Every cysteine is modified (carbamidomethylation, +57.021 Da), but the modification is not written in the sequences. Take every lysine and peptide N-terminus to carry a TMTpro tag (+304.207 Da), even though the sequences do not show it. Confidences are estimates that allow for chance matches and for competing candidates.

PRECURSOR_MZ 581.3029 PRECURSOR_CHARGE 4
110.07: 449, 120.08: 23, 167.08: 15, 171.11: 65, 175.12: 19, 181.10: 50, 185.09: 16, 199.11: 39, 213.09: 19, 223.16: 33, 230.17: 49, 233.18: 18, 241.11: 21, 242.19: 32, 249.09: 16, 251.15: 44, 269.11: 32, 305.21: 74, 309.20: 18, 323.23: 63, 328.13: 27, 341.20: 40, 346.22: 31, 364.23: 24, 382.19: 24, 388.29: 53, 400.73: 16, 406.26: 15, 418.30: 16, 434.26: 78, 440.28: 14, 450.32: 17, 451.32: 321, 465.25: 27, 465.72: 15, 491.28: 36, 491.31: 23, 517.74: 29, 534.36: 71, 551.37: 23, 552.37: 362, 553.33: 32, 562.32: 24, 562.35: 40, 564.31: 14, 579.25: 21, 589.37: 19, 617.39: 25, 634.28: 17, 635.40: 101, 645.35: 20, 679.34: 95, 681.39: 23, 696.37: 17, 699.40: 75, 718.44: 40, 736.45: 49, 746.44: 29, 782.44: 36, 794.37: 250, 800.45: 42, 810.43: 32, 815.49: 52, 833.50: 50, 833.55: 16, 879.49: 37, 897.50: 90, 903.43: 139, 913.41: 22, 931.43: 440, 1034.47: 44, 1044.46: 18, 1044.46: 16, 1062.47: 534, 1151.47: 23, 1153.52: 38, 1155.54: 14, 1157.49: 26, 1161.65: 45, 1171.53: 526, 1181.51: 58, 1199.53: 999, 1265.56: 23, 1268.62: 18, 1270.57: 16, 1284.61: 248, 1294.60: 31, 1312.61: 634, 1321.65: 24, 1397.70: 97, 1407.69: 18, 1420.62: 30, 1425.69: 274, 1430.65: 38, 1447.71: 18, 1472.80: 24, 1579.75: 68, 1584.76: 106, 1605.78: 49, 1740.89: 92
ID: CVDDHMHLIPTM(+15.99)TK, very strong
Mods: oxidation on M12 | Elemental formula: C87[13C]14H166N22[15N]4O29S3 | Monoisotopic mass: 2321.1827 Da | Error: -0.1 ppm | Explained intensity: 82% | Cleavages seen: 13 of 13 | Source protein: Protein FAM136A (Fam136a, B0BN94) | Organism: Rattus norvegicus
Identified fragments: 110.07 -> imm H; 171.11 -> int PT-28; 181.10 -> int PT-18; 199.11 -> int PT; 223.16 -> int HL-28; 241.11 -> int HM-28; 249.09 -> int TM(+15.99); 251.15 -> int HL; 269.11 -> int HM; 305.21 -> intact tag; 341.20 -> y3-18^2+; 364.23 -> int HLI; 382.19 -> int MHL; 400.73 -> y4^2+; 451.32 -> y1; 465.25 -> b1; 534.36 -> y2-18; 552.37 -> y2; 553.33 -> y7-18^2+; 564.31 -> b2; 635.40 -> y3-64; 679.34 -> b3; 681.39 -> y3-18; 699.40 -> y3; 736.45 -> y4-64; 782.44 -> y4-18; 794.37 -> b4; 800.45 -> y4; 833.50 -> y5-64; 879.49 -> y5-18; 897.50 -> y5; 903.43 -> a5; 913.41 -> b5-18; 931.43 -> b5; 1034.47 -> a6; 1044.46 -> b6-18; 1062.47 -> b6; 1171.53 -> a7; 1181.51 -> b7-18; 1199.53 -> b7; 1284.61 -> a8; 1294.60 -> b8-18; 1312.61 -> b8; 1397.70 -> a9; 1407.69 -> b9-18; 1425.69 -> b9; 1605.78 -> b11-18; 1740.89 -> y12-18

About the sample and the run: Taxonomy: Rattus norvegicus. The protease used was trypsin. Instrument = Q Exactive HF.